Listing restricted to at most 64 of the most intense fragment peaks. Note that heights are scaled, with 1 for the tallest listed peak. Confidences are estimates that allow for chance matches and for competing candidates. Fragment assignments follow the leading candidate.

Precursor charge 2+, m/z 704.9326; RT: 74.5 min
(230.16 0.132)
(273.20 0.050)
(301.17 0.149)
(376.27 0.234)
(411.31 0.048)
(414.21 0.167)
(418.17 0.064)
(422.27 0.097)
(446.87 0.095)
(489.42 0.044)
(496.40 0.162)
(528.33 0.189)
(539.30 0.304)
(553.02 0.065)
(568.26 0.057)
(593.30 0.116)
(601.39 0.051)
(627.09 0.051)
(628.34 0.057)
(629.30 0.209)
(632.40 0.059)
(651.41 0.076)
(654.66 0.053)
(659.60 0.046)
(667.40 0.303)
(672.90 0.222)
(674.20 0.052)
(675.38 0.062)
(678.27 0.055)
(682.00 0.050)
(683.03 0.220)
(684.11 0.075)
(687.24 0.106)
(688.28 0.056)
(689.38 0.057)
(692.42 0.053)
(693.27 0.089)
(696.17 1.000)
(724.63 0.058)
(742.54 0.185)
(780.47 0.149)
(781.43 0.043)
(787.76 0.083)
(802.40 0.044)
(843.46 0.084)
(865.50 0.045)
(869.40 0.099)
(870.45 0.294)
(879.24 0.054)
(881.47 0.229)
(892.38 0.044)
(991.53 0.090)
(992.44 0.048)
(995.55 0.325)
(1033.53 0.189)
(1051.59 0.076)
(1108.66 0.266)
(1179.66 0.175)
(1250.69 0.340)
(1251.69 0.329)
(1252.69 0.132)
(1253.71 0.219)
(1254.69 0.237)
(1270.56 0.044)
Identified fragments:
a1	273.20
b1	301.17
y1	376.27
b2	414.21
b3	528.33
y2	539.30
a4	601.39
b4	629.30
y3	667.40
precursor-H2O++	696.17
b5	742.54
y4	780.47
y4 M+1	781.43
b6	870.45
y5	881.47
y6	995.55
b7	1033.53
y7	1108.66
Match: (tmt)-ALNTLQYK(tmt) [99%]
Theoretical neutral mass: 1407.8491 Da; Bonds covered: 7 of 7; Source protein: DCC-interacting protein 13-alpha (APPL1, Q9UKG1); Protein positions: 184-191; Organism: Homo sapiens; Specificity: one end was not made by the enzyme

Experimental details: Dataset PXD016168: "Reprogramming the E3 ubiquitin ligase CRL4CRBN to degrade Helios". The biological source of the sample is Homo sapiens. The sample: run type: fraction series; strain: Jurkat; material: cells; health: T-cell acute lymphoblastic leukemia cell line; time: 4 hours; tmt channels: vehicle (DMSO) x3, ALV1 1 µM, ALV2 1 µM; fraction: 1. Enzyme: trypsin. Data were collected with CID fragmentation on Orbitrap Fusion Lumos. Low-resolution MS/MS; allow 0.5 m/z on fragment masses.